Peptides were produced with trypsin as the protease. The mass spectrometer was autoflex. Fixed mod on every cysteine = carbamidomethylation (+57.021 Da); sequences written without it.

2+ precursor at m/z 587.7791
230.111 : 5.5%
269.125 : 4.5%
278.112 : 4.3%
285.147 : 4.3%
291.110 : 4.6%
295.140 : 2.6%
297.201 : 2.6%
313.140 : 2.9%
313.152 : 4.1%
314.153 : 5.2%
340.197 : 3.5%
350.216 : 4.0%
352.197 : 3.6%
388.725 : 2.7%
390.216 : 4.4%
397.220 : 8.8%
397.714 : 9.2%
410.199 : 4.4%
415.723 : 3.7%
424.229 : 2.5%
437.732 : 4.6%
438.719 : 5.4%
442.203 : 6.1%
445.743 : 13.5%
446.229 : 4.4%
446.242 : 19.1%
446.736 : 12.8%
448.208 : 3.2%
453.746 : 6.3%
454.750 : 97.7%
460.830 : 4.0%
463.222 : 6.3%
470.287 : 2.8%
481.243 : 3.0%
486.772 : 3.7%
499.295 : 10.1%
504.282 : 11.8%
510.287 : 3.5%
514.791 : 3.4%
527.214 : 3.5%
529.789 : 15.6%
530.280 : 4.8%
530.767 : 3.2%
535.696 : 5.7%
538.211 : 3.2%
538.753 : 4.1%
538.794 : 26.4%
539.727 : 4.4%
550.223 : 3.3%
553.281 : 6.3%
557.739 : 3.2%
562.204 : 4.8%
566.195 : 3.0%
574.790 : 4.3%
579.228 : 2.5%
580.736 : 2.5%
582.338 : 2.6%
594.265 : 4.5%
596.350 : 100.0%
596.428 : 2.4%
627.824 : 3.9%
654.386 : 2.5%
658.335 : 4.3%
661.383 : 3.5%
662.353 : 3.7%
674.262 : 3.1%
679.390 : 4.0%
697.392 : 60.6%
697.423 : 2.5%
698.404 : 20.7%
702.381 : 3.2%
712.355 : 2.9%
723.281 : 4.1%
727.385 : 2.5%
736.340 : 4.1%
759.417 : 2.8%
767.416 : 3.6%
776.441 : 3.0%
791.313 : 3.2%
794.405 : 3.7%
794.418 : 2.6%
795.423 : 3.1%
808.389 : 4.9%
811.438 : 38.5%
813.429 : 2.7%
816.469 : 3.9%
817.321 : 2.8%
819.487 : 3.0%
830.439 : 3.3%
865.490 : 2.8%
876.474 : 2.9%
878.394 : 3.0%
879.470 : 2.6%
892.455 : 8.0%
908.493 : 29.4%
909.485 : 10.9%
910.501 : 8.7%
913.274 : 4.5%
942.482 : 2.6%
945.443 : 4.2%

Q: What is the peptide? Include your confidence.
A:
* S(+79.97)VPNTPLRPN, secure

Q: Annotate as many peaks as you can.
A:
230.111,y2
295.140,int(PNT-H2O)
313.152,int(PNT)
340.197,y6-H2O++
397.220,y7-H2O++
397.714,y7-NH3++
410.199,int(PNTP)
445.743,y8-H2O++
446.242,y8-NH3++
454.750,y8++
481.243,b5-H3PO4
499.295,y4
504.282,y9++
538.794,p-H3PO4++
579.228,b5
596.350,y5
679.390,y6-H2O
697.392,y6
794.418,y7-NH3
811.438,y7
908.493,y8
945.443,b8

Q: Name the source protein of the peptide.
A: Thyroid receptor-interacting protein 11 (TRIP11, Q15643), residues 1842 to 1851.

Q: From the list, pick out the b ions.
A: b5 and b8.

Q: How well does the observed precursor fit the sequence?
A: That is an error of -9.1 ppm, since the calculated m/z is 587.7844.